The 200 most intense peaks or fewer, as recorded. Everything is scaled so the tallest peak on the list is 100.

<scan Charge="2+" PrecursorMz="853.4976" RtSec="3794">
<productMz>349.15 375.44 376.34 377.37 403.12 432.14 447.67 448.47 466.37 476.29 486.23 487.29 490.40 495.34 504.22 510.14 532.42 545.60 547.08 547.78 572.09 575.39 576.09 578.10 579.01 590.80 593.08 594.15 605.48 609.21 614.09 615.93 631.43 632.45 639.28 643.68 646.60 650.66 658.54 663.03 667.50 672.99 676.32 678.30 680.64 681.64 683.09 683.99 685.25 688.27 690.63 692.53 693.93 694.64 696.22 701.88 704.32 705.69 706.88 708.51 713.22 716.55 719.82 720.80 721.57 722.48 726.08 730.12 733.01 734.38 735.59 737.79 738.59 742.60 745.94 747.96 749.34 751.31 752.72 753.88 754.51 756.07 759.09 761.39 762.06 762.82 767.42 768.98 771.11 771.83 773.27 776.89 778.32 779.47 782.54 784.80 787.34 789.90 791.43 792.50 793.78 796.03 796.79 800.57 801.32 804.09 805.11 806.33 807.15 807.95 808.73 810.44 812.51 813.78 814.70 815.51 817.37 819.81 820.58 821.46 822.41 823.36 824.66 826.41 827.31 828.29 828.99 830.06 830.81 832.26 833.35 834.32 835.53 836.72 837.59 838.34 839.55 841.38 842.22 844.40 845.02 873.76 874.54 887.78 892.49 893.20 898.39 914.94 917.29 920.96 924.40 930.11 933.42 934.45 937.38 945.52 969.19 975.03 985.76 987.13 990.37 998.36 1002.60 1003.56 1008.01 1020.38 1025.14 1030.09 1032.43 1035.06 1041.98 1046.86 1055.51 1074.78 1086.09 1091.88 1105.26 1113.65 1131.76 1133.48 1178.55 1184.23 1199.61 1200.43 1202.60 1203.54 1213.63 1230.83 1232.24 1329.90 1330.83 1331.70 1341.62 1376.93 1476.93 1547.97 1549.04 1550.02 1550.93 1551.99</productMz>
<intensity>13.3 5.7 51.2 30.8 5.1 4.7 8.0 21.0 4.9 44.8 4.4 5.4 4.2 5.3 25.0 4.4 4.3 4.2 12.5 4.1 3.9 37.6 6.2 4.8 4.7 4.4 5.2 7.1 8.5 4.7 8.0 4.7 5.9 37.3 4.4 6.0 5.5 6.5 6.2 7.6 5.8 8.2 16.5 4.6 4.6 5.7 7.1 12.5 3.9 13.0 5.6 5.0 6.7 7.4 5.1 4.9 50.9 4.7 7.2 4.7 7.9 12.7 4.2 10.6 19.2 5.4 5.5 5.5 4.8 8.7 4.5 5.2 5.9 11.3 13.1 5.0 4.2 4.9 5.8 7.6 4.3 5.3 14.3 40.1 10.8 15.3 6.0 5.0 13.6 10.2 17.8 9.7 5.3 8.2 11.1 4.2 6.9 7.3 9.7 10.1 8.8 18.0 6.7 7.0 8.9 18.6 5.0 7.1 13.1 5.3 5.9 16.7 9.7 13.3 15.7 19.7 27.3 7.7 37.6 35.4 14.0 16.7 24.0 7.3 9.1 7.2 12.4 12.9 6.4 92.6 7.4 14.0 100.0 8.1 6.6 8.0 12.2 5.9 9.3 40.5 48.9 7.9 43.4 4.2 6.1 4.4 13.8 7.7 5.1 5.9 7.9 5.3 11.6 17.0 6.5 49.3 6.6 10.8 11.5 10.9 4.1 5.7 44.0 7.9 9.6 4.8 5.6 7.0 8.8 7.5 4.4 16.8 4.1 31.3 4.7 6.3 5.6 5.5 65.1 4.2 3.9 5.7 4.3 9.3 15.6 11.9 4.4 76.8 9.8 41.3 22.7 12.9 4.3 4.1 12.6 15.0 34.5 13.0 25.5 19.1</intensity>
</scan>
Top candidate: (tmt)-FVVEK(ac)AEQQK(tmt)
Estimated probability: 99%
Mods: a TMT 6/10/11-plex tag on the N-terminus, acetylation on K5 and a TMT 6/10/11-plex tag on K10
Calculated mass: 1704.9816 Da
Error: -0.6 ppm
Share of listed intensity explained: 34%
Bonds covered: 9 of 9
Precursor neutral mass: 1704.981 Da
Order taken from the database: none
Explained peaks: 376.34 y1+, 504.22 y2+, 632.45 y3+, 761.39 y4+, 832.26 y5+, 1002.60 y6+, 1131.76 y7+, 1230.83 y8+, 1329.90 y9+, 476.29 b2+, 575.39 b3+, 704.32 b4+, 874.54 b5+, 945.52 b6+, 1074.78 b7+, 1202.60 b8+, 815.51 y5-NH3+, 1113.65 y7-H2O+, 349.15 a1+, 448.47 a2+, 844.40 prec-H2O++, 833.35 y5+ iso1, 1003.56 y6+ iso1, 1203.54 b8+ iso1

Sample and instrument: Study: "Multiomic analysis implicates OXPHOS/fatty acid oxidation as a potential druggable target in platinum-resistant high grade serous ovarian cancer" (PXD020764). Taxon: Homo sapiens. Sample details: material: cells; health: high grade serous ovarian cancer; extract: acetyl-lysine peptide enrichment (acetylome); multiplexed conditions: cell line pairs (platinum-sensitive and resistant), carboplatin 8 h, 24 h or vehicle, plus bridge channel. For digestion, trypsin was used. Note that the data were acquired on Orbitrap Fusion with CID fragmentation. Fragments were measured at unit resolution, so match them within 0.5 m/z.